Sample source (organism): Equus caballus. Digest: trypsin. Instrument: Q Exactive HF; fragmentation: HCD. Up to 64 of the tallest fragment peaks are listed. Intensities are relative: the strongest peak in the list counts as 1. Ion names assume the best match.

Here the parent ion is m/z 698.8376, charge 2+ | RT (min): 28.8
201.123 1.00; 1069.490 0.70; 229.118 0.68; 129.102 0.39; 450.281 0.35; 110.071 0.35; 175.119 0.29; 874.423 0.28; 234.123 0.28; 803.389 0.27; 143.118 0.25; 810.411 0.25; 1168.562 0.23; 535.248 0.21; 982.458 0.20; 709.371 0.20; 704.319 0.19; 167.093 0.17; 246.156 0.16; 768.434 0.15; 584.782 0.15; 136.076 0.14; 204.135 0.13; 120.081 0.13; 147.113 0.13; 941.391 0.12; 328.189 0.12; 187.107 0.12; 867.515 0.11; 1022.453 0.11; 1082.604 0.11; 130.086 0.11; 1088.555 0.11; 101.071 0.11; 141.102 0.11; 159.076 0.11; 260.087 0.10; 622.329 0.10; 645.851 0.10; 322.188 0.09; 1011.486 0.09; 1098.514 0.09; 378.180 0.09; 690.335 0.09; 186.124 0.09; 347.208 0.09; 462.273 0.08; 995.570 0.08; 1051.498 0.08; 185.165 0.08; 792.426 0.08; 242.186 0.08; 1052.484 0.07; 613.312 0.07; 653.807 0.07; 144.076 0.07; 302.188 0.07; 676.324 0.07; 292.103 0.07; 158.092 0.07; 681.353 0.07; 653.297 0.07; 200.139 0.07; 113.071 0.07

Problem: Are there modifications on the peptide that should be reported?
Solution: Yes; carbamidomethylation on D5.

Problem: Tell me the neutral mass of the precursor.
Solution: Computed: 1395.661 Da. Method: (m/z − 1.00728) × 2.

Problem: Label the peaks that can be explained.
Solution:
m/z 120.08: F immonium
m/z 129.10: y1-H2O
m/z 130.09: y1-NH3
m/z 147.11: y1
m/z 187.11: VS internal
m/z 201.12: a2
m/z 229.12: b2
m/z 260.09: SD(cam) internal
m/z 328.19: b3
m/z 450.28: y3
m/z 535.25: y9(2+)
m/z 584.78: y10(2+)
m/z 622.33: y5
m/z 810.41: y7
m/z 982.46: y8
m/z 1069.49: y9
m/z 1168.56: y10

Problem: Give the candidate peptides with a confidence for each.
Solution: DIVSD(cam)TSGDFRK, 0.90

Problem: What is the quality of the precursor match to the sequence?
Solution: The m/z should be 698.8388 in theory, so the error is -1.7 ppm.

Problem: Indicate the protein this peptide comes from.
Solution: Annexin (ANXA2, A0A9L0RJG1), residues 214 to 225 (shared; other genes: 1).

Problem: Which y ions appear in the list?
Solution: y1, y3, y5, y7, y8, y9 and y10.

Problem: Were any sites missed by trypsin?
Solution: Uncut after R11; total 1.